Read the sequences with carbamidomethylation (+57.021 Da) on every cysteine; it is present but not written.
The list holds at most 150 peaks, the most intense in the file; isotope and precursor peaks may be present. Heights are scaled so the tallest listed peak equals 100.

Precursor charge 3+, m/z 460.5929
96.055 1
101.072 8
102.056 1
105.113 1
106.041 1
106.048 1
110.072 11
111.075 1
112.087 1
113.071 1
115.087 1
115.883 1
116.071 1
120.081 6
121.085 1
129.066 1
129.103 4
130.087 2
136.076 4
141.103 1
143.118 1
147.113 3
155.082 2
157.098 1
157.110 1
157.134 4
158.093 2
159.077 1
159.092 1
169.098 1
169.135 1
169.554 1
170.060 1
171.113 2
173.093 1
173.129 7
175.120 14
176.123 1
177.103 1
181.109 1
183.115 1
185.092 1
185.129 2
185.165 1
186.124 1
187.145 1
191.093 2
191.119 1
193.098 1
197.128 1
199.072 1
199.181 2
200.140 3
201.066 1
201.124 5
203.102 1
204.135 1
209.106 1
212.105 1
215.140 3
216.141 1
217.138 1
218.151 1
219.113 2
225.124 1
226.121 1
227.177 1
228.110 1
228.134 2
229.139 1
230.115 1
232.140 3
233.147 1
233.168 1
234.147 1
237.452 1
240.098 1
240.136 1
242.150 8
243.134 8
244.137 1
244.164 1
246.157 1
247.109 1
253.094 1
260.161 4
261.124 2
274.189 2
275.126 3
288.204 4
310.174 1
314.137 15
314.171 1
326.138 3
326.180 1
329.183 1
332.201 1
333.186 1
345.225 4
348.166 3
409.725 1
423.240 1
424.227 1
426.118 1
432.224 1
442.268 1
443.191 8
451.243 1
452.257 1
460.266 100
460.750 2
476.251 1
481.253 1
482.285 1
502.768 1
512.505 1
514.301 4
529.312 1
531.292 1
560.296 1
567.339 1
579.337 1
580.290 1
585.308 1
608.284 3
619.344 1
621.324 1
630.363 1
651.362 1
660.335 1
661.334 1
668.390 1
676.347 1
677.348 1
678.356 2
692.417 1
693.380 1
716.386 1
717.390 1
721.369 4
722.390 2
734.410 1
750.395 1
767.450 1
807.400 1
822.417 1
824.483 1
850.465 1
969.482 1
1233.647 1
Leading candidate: ALLIDHSTPSGLR 0.99
Explained intensity: 13%
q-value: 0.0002
Protein's organism: Streptomyces rimosus
Neutral mass: 1378.757 Da
Residues whose order the peaks leave open: A1-L2, D5-H6, P9-S10
Fragment assignments: 175.12 [y1] | 288.20 [y2] | 345.23 [y3] | 529.31 [y5] | 630.36 [y6] | 717.39 [y7] | 969.48 [y9] | 185.13 [b2] | 157.11 [y1-H2O] | 158.09 [y1-NH3] | 157.13 [a2] | 110.07 [imm H] | 112.09 [imm R-NH3] | 111.08 [imm H M+1] | 176.12 [y1 M+1]

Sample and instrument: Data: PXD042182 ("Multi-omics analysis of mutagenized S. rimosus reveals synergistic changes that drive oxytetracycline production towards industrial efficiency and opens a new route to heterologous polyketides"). organism=Streptomyces rimosus subsp. rimosus. Sample details: material: cells. Digestion: trypsin. Spectrometer: Q Exactive HF. Charge deconvolution was applied to those fragments whose charge was readable.